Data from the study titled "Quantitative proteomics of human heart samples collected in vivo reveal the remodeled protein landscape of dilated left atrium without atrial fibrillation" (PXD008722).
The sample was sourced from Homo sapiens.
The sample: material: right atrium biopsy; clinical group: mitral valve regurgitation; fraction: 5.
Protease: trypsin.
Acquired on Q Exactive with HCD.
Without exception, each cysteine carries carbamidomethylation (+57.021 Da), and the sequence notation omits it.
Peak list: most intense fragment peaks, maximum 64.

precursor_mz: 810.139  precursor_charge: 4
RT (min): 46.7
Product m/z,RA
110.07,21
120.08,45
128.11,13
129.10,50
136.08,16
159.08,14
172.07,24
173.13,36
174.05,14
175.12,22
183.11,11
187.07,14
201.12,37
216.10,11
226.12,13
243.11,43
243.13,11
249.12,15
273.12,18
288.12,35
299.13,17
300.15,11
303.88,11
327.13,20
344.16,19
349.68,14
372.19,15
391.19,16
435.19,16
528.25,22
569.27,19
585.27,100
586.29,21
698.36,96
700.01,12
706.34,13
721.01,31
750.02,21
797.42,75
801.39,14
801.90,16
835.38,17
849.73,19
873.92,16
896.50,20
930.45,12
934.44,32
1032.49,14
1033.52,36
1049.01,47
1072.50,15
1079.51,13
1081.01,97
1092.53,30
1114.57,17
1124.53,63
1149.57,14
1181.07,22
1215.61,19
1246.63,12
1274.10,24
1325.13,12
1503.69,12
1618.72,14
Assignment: VTNGAFTGEISPGM[Oxidation]IKDCGATW[Dioxidation]VVLGHSER, probability 80%; or VTNGAFTGEISP[Oxidation]GMIKDCGATW[Dioxidation]VVLGHSER, probability 5%
The fragments leave the site open.
Protein: Triosephosphate isomerase (TPI1, P60174)
Marked peaks, assuming the first:
- 175.12: y1
- 391.19: y3
- 528.25: y4
- 585.27: y5
- 698.36: y6
- 349.68: y6^2
- 797.42: y7
- 896.50: y8
- 1114.57: y9
- 1215.61: y10
- 1503.69: y13
- 1618.72: y14
- 873.92: y15^2
- 930.45: y16^2
- 1032.49: y18^2
- 1081.01: y19^2
- 721.01: y19^3
- 1124.53: y20^2
- 750.02: y20^3
- 1181.07: y21^2
- 1274.10: y23^2
- 849.73: y23^3
- 201.12: b2
- 372.19: b4
- 1049.01: y19-CH4SO^2
- 1072.50: y19-NH3^2
- 1092.53: y20-CH4SO^2
- 183.11: b2-H2O
- 801.90: b16-NH3^2
- 173.13: a2
- 159.08: int TG
- 172.07: int NG
- 187.07: int GE
- 216.10: int TN
- 243.11: int NGA
- 243.13: int EI
- 249.12: int FT
- 273.12: int TNG
- 288.12: int TGE
- 300.15: int GEI
- 344.16: int TNGA
- 435.19: int FTGE
- 110.07: imm H
- 120.08: imm F